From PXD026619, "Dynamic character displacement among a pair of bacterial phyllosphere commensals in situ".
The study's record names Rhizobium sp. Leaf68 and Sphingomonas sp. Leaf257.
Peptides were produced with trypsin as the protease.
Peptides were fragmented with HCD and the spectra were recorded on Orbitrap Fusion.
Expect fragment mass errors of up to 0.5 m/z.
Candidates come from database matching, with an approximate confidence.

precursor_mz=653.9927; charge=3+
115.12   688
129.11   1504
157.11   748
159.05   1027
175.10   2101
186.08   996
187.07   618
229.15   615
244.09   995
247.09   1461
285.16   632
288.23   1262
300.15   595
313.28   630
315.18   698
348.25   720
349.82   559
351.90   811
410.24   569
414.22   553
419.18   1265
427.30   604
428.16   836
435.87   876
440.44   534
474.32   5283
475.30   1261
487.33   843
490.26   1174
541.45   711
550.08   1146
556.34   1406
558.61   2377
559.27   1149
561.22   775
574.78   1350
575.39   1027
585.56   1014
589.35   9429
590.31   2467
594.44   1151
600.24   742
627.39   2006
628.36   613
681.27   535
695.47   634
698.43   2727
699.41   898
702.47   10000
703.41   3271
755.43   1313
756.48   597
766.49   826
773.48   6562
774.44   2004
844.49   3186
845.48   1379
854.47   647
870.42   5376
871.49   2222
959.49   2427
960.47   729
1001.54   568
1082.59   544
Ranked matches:
- KALNEAAGDMDAALDWLR	99%
Modifications: none | Theoretical neutral mass: 1958.9520 Da | Precursor mass error: +2.2 ppm | Intensity explained: 72% | Cleavages seen: 15 of 17 | Protein: Elongation factor Ts (tsf, A0A7Y7QWZ3) | Position in protein: 25-42 | Observed mass: 1958.956 Da | Order not shown by the fragments: K1-L3
Fragment annotation: 702.47 y5, 589.35 y4, 773.48 y6, 870.42 b9, 474.32 y3, 703.41 y5 iso1, 844.49 y7, 698.43 b7, 590.31 y4 iso1, 959.49 y8, 871.49 b9 iso1, 175.10 y1, 627.39 b6, 774.44 y6 iso1, 556.34 b5, 845.48 y7 iso1, 755.43 b8, 288.23 y2, 475.30 y3 iso1, 594.44 b12++ or y10-H2O++, 159.05 imm(W), 699.41 b7 iso1, 435.87 b9++, 351.90 y5++, 960.47 y8 iso1, 285.16 a3, 313.28 b3, 628.36 b6 iso1, 427.30 b4, 410.24 b4-NH3, 1001.54 b10, 349.82 b7++